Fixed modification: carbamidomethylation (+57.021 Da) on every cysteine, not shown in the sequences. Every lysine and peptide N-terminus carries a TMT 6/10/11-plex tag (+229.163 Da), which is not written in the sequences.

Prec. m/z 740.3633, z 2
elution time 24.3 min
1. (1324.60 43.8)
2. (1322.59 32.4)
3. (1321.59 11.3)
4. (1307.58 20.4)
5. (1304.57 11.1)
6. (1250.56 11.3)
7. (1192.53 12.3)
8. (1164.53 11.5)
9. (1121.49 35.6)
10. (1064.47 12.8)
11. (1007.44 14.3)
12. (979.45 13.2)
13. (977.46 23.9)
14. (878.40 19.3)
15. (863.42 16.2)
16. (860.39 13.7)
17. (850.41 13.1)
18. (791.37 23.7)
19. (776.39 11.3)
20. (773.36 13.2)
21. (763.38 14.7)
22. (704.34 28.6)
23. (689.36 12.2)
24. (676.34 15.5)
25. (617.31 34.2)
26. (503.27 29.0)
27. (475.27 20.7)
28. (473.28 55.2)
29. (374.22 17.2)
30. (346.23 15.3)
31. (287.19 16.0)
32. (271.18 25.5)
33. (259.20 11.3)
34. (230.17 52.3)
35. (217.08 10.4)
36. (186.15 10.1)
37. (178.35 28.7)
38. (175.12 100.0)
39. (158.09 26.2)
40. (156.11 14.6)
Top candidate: GSENSSSEGGALR - 99%
Chemical formula: C55[13C]4H99N18[15N]O25
Explained intensity: 80%
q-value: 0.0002
From protein: Guanine nucleotide exchange factor DBS (MCF2L, O15068)
Species: Homo sapiens
Observed mass: 1478.712 Da
Order taken from the database: none
Interpreted peaks: y1-17 158.09, y1 175.12, internal SE 217.08, cleaved tag 230.17, a1 259.20, y2-17 271.18, b1 287.19, a2 346.23, b2 374.22, y5 473.28, a3 475.27, b3 503.27, b4 617.31, a5 676.34, y7 689.36, b5 704.34, a6 763.38, b6-18 773.36, y8 776.39, b6 791.37, a7 850.41, b7-18 860.39, y9 863.42, b7 878.40, y10 977.46, a8 979.45, b8 1007.44, b9 1064.47, b10 1121.49, a11 1164.53, b11 1192.53

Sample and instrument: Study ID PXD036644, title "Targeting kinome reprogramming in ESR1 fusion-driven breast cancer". The study's record names Homo sapiens and Mus musculus. Conditions of this sample: material: patient-derived xenograft tumor; clinical group: ER-positive breast cancer; fraction: 05. The digesting enzyme was trypsin. Data were collected with HCD fragmentation on LTQ Orbitrap.